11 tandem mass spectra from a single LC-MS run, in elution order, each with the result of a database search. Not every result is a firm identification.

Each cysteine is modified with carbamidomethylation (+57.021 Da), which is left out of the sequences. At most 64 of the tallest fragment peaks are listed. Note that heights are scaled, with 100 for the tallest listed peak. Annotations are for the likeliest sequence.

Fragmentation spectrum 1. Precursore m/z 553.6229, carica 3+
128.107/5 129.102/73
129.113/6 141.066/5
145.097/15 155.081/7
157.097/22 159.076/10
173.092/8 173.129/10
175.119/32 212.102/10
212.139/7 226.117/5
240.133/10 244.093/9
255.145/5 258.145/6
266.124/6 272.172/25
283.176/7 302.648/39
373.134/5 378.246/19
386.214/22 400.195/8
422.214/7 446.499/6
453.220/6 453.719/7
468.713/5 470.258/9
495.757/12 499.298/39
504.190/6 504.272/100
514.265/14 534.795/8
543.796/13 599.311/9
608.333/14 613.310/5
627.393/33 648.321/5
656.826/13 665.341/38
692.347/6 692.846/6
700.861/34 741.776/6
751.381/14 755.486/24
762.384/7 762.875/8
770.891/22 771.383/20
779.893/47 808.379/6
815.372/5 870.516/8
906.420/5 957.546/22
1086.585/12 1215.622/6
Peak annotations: none
Peptide call: unknown
Observed mass: 1657.847 Da

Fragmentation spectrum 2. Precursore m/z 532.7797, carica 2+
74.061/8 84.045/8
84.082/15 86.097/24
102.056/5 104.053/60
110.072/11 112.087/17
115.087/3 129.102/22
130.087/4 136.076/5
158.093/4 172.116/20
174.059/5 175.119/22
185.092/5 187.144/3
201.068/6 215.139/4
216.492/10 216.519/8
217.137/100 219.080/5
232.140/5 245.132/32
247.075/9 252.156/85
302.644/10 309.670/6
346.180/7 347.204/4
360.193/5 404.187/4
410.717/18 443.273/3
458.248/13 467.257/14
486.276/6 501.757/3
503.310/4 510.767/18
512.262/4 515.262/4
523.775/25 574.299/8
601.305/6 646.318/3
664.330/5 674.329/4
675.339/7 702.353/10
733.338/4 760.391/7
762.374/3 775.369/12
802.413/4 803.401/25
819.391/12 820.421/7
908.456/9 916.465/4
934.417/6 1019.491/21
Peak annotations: 175.119 = y1 +R, 820.421 = y6, 410.717 = y6^2, 467.257 = y7^2 +L, 245.132 = b2 +ML, 158.093 = y1-NH3, 646.318 = y5-H2O, 802.413 = y6-H2O, 803.401 = y6-NH3, 217.137 = a2, 523.775 = precursor-H2O^2, 84.045 = Imm-E-H2O, 86.097 = Imm-L/I, 102.056 = Imm-E, 104.053 = Imm-M, 112.087 = Imm-R-NH3
Peptide call: MLRGREM(+15.99)R
Match confidence: moderate, 65%
Lower-ranked matches: -
Observed mass: 1063.545 Da

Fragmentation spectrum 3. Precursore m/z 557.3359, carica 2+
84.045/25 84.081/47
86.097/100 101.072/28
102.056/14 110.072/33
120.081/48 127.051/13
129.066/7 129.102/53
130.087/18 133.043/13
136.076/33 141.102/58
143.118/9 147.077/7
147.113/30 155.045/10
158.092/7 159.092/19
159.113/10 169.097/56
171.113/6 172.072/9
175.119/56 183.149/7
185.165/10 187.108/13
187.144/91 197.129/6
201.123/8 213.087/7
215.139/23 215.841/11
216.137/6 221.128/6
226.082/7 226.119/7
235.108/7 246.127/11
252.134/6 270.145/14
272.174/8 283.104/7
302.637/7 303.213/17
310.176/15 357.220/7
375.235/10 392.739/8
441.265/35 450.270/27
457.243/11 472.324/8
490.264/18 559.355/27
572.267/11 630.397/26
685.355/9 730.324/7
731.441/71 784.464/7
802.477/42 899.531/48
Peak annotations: none
Peptide call: no reliable match
Observed mass: 1112.657 Da

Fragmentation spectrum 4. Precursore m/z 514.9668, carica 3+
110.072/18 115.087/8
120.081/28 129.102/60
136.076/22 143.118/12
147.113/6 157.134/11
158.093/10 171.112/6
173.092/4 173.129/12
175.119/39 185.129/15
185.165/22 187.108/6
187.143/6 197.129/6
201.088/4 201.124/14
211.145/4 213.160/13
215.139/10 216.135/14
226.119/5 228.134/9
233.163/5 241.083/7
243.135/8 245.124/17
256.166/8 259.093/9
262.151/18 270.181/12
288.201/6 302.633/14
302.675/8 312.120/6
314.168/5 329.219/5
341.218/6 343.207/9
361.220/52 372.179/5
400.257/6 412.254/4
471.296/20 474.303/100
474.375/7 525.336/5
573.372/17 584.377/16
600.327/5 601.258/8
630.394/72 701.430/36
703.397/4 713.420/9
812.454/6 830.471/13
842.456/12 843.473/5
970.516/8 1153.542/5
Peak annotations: 175.119 = y1 +R, 288.201 = y2 +I, 573.372 = y5 +ALT, 216.135 = b2 +KS, 173.092 = b3^2 +E, 970.516 = b9, 158.093 = y1-NH3
Peptide call: KSEPSKVVDALTIR
Match confidence: weak, 50%
Lower-ranked matches: -
Observed mass: 1541.879 Da

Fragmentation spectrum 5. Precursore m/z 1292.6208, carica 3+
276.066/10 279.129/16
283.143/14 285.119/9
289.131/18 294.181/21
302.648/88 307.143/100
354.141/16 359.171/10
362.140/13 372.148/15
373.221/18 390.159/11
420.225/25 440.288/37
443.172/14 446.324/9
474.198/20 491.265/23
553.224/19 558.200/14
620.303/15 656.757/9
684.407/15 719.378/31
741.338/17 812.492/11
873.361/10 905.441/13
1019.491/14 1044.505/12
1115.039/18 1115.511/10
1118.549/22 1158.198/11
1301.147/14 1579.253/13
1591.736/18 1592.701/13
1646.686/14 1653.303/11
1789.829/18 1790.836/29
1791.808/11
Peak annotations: none
Peptide call: not identified
Observed mass: 3874.841 Da

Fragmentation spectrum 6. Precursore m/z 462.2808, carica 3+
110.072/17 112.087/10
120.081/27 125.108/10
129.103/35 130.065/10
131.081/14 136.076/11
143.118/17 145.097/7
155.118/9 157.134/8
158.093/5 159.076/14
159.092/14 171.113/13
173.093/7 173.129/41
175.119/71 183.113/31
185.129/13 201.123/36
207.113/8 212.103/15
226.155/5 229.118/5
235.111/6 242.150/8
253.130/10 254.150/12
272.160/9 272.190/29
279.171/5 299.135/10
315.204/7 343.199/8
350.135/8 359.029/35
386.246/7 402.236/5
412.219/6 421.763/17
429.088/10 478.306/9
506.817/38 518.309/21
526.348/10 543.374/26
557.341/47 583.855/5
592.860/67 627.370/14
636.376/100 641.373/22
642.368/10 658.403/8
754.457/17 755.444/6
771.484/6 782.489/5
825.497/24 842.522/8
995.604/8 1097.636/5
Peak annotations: none
Peptide call: not identified
Observed mass: 1383.821 Da

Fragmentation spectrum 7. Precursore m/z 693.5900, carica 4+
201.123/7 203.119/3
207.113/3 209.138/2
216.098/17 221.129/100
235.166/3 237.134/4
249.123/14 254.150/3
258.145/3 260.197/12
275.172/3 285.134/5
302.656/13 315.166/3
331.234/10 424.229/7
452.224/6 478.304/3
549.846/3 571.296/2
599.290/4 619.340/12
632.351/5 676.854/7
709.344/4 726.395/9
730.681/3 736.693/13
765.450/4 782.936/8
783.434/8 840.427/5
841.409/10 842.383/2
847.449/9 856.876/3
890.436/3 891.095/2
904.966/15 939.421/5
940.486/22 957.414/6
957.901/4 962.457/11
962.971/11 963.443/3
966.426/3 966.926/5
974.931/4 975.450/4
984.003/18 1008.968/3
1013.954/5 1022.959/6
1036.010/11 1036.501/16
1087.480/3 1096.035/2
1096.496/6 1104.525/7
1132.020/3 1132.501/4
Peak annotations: none
Peptide call: none found
Observed mass: 2770.331 Da

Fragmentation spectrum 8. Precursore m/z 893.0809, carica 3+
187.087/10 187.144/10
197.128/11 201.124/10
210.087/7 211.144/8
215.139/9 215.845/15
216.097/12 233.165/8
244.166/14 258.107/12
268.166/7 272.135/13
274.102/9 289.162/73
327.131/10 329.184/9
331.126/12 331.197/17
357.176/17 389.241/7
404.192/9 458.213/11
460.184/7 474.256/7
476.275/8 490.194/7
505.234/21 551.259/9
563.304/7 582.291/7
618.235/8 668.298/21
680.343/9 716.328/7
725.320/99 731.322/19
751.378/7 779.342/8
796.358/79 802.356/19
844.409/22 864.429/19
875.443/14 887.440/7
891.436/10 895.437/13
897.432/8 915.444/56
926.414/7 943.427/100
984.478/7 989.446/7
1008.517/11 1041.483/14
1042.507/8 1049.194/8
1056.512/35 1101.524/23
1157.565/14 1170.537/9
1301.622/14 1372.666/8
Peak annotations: none
Peptide call: not identified
Observed mass: 2676.221 Da

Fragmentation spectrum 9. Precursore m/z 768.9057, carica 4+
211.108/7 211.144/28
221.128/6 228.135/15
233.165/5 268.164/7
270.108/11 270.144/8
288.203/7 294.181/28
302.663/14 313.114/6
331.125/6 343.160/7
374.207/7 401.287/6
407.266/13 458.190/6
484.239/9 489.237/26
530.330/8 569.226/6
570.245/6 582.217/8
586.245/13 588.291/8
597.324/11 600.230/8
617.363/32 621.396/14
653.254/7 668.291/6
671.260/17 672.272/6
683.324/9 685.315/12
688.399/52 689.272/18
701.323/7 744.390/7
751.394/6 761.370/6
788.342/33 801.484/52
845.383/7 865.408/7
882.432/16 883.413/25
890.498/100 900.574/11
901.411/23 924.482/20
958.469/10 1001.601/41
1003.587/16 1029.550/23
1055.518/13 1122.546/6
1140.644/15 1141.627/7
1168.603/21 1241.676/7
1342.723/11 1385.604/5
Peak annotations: none
Peptide call: not identified
Observed mass: 3071.594 Da

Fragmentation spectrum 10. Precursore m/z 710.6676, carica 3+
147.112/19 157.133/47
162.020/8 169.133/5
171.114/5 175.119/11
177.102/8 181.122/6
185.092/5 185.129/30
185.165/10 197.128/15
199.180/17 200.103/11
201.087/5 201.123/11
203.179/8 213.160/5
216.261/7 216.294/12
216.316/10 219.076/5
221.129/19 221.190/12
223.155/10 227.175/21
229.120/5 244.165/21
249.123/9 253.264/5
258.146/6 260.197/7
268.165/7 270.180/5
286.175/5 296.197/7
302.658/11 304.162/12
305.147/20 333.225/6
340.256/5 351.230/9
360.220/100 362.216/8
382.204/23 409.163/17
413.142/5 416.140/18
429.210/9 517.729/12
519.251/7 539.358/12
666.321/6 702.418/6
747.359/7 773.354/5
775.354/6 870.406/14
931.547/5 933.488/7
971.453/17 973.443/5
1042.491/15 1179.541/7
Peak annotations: none
Peptide call: unassigned
Observed mass: 2128.981 Da

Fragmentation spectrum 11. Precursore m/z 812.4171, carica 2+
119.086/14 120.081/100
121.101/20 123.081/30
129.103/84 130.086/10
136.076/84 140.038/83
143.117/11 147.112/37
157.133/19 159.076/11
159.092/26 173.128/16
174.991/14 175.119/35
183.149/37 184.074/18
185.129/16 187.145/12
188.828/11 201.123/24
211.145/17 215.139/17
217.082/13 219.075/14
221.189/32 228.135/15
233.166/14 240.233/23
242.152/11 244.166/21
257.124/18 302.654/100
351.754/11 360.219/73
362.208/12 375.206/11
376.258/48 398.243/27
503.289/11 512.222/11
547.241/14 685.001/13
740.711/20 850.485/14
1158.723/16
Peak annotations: none
Peptide call: no peptide assigned
Observed mass: 1622.820 Da

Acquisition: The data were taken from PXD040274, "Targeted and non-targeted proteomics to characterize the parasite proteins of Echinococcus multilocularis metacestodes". Source species: Echinococcus multilocularis. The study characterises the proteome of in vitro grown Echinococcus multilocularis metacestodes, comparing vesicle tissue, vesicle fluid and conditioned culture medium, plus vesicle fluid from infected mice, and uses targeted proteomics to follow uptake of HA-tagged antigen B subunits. Sample details: material: metacestode vesicle tissue; method: nanoLC C18, Q Exactive, data-dependent label-free. The digest was prepared with trypsin. Precursors were fragmented using HCD.